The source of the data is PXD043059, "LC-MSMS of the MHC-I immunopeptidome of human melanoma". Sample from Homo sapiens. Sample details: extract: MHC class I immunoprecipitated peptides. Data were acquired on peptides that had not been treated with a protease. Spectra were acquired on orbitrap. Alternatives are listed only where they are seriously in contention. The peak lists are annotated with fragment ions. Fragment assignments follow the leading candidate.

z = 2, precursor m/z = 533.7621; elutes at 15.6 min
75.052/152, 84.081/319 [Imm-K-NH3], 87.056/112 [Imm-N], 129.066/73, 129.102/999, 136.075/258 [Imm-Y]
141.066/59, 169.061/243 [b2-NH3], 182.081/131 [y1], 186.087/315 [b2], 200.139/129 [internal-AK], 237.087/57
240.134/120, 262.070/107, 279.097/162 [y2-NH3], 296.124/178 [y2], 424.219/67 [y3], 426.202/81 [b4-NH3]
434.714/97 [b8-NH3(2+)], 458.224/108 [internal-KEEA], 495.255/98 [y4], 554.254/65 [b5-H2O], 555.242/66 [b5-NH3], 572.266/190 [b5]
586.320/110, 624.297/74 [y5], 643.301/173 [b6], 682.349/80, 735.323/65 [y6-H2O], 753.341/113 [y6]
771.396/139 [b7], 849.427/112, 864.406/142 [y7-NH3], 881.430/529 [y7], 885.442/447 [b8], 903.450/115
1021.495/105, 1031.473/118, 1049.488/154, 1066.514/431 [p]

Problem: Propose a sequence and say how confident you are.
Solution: GQKEEAKNY
Certainty: confident

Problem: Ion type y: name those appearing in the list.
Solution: y1, y2, y3, y4, y5, y6 and y7.

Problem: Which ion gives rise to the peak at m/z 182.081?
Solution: m/z 182.081, ion y1, the last residue (Y), charge 1+.

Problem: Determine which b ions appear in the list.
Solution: b2, b5, b6, b7 and b8.